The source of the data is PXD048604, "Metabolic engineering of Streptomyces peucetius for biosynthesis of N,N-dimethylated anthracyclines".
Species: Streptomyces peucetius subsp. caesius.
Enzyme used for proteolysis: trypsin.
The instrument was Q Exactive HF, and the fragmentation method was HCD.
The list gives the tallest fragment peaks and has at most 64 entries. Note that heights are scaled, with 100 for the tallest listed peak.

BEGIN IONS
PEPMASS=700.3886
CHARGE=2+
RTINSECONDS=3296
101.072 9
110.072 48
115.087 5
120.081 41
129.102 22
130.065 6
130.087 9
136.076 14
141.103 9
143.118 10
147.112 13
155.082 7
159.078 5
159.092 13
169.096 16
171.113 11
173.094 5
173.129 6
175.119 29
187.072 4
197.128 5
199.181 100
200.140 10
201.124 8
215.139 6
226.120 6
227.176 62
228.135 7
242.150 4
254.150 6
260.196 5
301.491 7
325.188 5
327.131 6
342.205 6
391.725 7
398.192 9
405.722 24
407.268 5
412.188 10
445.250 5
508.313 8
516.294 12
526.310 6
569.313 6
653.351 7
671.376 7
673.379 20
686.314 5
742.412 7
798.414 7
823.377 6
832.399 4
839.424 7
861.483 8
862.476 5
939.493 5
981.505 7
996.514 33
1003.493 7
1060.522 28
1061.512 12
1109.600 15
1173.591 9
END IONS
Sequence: ILIGGGM(+15.99)AYTFLK 70% / LLIGGGM(+15.99)AYTFLK 25%
The I/L forms fit the peaks equally well.
Precursor neutral mass: 1398.763 Da
Explained peaks under the best match: 120.081 = imm(F); 129.102 = y1-H2O+; 130.087 = y1-NH3+; 136.076 = imm(Y); 147.112 = y1+; 199.181 = a2+; 227.176 = b2+; 228.135 = internal IGG; 260.196 = y2+; 407.268 = y3+; 412.188 = internal YTF; 508.313 = y4+; 671.376 = y5+; 742.412 = y6+; 939.493 = y9-CH4SO+; 996.514 = y10-CH4SO+; 1003.493 = y9+; 1060.522 = y10+; 1109.600 = y11-CH4SO+; 1173.591 = y11+